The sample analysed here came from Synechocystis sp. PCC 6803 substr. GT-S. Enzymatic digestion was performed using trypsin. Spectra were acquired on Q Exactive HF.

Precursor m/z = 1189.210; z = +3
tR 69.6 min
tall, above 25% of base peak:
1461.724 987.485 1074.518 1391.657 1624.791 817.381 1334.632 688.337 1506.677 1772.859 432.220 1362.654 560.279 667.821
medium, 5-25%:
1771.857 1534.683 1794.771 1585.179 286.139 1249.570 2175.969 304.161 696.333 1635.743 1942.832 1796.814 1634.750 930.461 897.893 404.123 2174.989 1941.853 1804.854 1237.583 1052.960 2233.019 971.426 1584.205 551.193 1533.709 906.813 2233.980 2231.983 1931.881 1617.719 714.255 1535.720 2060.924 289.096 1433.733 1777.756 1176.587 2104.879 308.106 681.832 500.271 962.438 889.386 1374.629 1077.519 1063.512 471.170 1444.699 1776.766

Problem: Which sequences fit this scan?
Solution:
  GDILTGEYREDLVYFC(cam)QDGPYSGLEQQQER - 0.99

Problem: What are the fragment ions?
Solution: 1461.724: b13 | 987.485: y8 | 1074.518: y9 | 1391.657: y12 | 1624.791: b14 | 817.381: y6 | 1334.632: y11 | 688.337: y5 | 1506.677: y13 | 1772.859: b15 13C | 432.220: y3 | 1362.654: b12 | 560.279: y4 | 667.821: y11^2 | 1771.857: b15 | 1794.771: y15 | 286.139: b3 | 1249.570: b11 | 304.161: y2 | 696.333: y12^2 | 1635.743: y14 13C | 1634.750: y14 | 930.461: y7 | 897.893: y15^2 | 404.123: int(C(cam)QD) | 2174.989: b18 | 1941.853: y16 | 1237.583: y10 | 1052.960: y17^2 | 971.426: y16^2 | 1584.205: y26^2 | 551.193: int(FC(cam)QD) | 2231.983: b19 | 1931.881: b16 | 1617.719: y14-NH3 | 289.096: int(C(cam)Q) | 1433.733: a13 | 1777.756: y15-NH3 | 308.106: int(FC(cam)) | 681.832: b12^2 | 500.271: b5 | 889.386: y15-NH3^2 | 1374.629: y12-NH3 | 471.170: int(YFC(cam)) | 1444.699: b13-NH3 | 1776.766: y15-H2O

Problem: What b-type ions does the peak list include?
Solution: b3, b5, b11, b12, b13, b14, b15, b16, b18 and b19.